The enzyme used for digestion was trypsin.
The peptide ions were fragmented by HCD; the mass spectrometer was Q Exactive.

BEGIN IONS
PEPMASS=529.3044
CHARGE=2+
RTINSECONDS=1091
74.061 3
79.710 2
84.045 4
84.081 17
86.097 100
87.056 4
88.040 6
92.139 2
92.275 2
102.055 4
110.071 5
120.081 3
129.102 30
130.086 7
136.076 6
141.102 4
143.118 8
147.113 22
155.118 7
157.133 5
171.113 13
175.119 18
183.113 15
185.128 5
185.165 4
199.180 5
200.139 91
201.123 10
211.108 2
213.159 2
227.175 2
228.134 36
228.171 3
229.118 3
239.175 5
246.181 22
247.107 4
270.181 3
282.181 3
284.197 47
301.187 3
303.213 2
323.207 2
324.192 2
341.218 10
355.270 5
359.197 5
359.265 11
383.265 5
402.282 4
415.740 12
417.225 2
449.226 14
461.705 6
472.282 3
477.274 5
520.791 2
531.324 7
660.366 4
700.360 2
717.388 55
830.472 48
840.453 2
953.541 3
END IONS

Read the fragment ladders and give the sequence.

Converting the precursor at m/z 529.3044 (2+) to neutral mass gives 1056.594 Da.

From a start of water plus a proton (19.018), the y ions read from the C-terminal end:
y1 175.119: +156.101 = R
y2 303.213: +128.094 = K
y3 402.282: +99.069 = V
y4 531.324: +129.042 = E
y5 660.366: +129.042 = E
y6 717.388: +57.022 = G
y7 830.472: +113.084 = L/I
Last y ion to whole peptide (MH+): 227.13 = perhaps A + R, or L/I + N, or Q + V (order unknown)

b ladder, starting at 1.007 for a proton, read from the N-terminus:
b2 228.134: +227.127 = perhaps A + R, or L/I + N, or Q + V (order unknown)
b3 341.218: +113.084 = L/I

Sequence with mass gaps: [227.127 Da]LGEEVKR. Mass does not tell L from I, so L stands for either.

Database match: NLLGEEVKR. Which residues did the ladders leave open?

NL accounts for the 227.127 gap (calc. 227.127).
Total: 1056.593 Da calculated, 1056.594 Da from the precursor.

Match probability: 0.99
Annotated peaks: Imm-E-H2O (84.045); Imm-K-NH3 (84.081); Imm-L/I (86.097); a(1) (87.056); Imm-E (102.055); int(LG-CO) (143.118); int(LG) (171.113); y(1) (175.119); int(LL-CO) (199.180); a(2) (200.139); int(EV-CO) (201.123); b(2)-NH3 (211.108); int(LL) (227.175); b(2) (228.134); int(VK) (228.171); int(EV) (229.118); int(LLG) (284.197); y(2) (303.213); b(3)-H2O (323.207); b(3)-NH3 (324.192); b(3) (341.218); y(6)++ (359.197); y(3) (402.282); y(7)++ (415.740); y(8)++ (472.282); prec-NH3++ (520.791); y(4) (531.324); y(5) (660.366); y(6)-NH3 (700.360); y(6) (717.388); y(7) (830.472)